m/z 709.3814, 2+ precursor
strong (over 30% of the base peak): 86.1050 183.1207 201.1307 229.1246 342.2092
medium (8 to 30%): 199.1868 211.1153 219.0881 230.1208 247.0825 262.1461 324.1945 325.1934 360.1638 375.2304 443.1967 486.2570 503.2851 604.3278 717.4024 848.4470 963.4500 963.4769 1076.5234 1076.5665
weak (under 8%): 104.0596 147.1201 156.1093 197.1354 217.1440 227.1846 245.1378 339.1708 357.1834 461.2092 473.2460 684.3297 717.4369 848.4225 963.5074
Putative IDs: {"EVLLDMLTQLDK": "50%", "EVILDMLTQLDK": "50%"}
Measured neutral mass: 1416.748 Da
Peak identities, taking the likeliest candidate:
- 604.3278: y(5)
- 486.2570: y(4)-NH3
- 963.4769: y(8)
- 375.2304: y(3)
- 324.1945: b(3)-H2O
- 503.2851: y(4)
- 717.4024: y(6)
- 1076.5665: y(9)
- 848.4470: y(7)
- 473.2460: y(8)-H2O 2+

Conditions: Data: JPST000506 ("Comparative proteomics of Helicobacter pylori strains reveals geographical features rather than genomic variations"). The sample: organism: Helicobacter pylori. Peptides were produced with trypsin as the protease.